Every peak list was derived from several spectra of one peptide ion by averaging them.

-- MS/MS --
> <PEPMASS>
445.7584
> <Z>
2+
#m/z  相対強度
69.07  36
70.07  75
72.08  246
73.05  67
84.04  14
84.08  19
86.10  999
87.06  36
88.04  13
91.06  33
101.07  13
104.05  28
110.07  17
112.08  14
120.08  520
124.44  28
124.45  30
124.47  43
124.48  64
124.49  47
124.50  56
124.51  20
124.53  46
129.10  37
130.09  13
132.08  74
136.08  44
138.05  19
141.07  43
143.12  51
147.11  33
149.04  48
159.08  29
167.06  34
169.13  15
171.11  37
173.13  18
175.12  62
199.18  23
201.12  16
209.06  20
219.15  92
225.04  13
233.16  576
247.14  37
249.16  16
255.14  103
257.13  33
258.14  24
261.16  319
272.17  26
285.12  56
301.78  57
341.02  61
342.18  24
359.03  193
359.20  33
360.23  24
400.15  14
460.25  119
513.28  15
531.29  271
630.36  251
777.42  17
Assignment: IFVATSPR (firm)
Calculated mass: 889.5022 Da
Explained intensity: 71%
From protein: Tryptophan biosynthesis protein TrpCF (trpC, P00909)
Order not shown by the fragments: none
Fragment ions: immonium P = 70.07, immonium V = 72.08, immonium L/I = 86.10, immonium F = 120.08, VA-CO internal = 143.12, VA internal = 171.11, y1 = 175.12, FV-CO internal = 219.15, a2 = 233.16, FV internal = 247.14, y2-NH3 = 255.14, b2 = 261.16, y2 = 272.17, y3-NH3 = 342.18, y3 = 359.20, b3 = 360.23, y4 = 460.25, y5-H2O = 513.28, y5 = 531.29, y6 = 630.36, y7 = 777.42

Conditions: Sample: Escherichia coli. Which fragmentation method? HCD.